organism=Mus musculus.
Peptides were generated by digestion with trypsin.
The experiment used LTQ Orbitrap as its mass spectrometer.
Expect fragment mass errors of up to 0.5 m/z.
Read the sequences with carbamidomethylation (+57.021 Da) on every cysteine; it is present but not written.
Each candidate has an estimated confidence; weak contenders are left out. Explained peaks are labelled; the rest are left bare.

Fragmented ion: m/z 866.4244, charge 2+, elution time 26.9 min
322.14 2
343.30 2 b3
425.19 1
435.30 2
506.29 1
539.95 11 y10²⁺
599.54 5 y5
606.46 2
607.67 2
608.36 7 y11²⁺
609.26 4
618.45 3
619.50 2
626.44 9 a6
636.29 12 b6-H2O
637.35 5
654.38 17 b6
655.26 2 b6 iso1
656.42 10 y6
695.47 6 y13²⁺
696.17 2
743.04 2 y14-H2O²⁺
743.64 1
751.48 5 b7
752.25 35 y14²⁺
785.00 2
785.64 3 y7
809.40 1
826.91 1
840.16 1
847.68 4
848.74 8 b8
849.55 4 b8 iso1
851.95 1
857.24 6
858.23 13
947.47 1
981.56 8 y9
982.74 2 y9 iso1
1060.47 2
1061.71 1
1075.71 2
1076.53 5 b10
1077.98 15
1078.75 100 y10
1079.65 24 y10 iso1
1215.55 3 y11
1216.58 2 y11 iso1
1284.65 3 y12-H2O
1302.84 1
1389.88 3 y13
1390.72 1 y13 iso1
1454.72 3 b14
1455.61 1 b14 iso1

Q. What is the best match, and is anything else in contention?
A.
1. NDISSHPPVEGSYAPR[+6.0201] (confidence 99%)

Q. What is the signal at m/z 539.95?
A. The ion at m/z 539.95 is y10²⁺, corresponding to the last 10 residues (PPVEGSYAPR), charge 2+.

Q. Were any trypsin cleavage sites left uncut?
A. None were missed.